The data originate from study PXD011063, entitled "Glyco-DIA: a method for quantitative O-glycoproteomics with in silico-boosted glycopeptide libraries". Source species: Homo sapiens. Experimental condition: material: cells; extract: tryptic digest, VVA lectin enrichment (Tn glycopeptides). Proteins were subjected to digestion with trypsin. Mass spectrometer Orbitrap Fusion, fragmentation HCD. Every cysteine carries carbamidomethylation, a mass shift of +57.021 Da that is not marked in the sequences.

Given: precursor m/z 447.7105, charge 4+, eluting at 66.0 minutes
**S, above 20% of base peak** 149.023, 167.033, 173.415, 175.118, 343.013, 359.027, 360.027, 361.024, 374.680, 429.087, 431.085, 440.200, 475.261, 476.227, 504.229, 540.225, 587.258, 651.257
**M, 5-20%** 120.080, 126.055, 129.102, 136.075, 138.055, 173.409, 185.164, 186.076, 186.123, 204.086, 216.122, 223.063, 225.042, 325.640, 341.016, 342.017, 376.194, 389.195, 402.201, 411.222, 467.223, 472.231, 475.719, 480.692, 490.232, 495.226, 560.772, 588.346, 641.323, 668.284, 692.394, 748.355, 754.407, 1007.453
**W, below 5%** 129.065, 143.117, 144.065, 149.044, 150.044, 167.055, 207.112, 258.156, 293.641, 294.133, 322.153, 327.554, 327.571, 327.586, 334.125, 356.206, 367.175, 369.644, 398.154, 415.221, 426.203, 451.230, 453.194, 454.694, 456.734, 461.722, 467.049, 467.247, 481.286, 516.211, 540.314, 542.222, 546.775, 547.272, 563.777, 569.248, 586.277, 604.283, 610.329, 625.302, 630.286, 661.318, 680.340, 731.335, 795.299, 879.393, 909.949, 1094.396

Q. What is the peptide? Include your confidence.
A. VLHHM(+15.99)GGMAGLQSMM(+15.99)R [90%] / VLHHM(+15.99)GGMAGLQSM(+15.99)MR [5%]

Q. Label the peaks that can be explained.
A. {"175.12": "y1", "322.15": "y2", "453.19": "y3", "540.23": "y4", "668.28": "y5", "748.36": "b7", "374.68": "b7 2+", "879.39": "b8", "440.20": "b8 2+", "475.72": "b9 2+", "1007.45": "b10", "504.23": "b10 2+", "560.77": "b11 2+", "258.16": "y2-CH4SO", "389.20": "y3-CH4SO", "476.23": "y4-CH4SO", "604.28": "y5-CH4SO", "651.26": "y5-NH3", "325.64": "y5-H2O 2+", "569.25": "y11-NH3 2+", "495.23": "b10-H2O 2+", "185.16": "a2"}